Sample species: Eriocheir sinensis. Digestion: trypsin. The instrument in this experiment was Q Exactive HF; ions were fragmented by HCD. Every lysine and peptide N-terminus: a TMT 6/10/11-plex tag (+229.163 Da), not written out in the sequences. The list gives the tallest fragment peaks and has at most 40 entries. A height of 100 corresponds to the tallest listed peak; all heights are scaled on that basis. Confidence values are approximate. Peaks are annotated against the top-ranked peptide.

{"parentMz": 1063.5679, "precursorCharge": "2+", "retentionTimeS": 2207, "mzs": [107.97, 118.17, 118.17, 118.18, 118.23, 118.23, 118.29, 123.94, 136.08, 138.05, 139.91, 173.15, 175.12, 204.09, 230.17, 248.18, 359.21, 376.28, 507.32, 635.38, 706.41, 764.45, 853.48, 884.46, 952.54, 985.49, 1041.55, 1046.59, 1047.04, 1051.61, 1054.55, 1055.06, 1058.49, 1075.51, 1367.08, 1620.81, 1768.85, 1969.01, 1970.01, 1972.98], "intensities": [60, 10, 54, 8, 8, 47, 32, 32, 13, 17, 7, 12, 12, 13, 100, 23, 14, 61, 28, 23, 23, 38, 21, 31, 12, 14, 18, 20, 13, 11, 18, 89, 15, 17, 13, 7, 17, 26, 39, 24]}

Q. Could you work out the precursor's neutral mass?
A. 2125.121 Da = 2 × (m/z − 1.00728).

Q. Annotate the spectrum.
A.
mz,ion
230.17,tag ion
359.21,b(1)
376.28,y(1)
507.32,y(2)
635.38,y(3)
706.41,y(4)
853.48,y(5)
884.46,y(13)^2+
952.54,y(6)
1051.61,y(7)
1054.55,precursor-H2O^2+
1055.06,precursor-NH3^2+
1058.49,b(7)-NH3
1075.51,b(7)

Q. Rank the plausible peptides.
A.
#1 ESNRTEEVVFAQMK | 99%

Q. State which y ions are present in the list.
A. y1, y2, y3, y4, y5, y6, y7 and y13.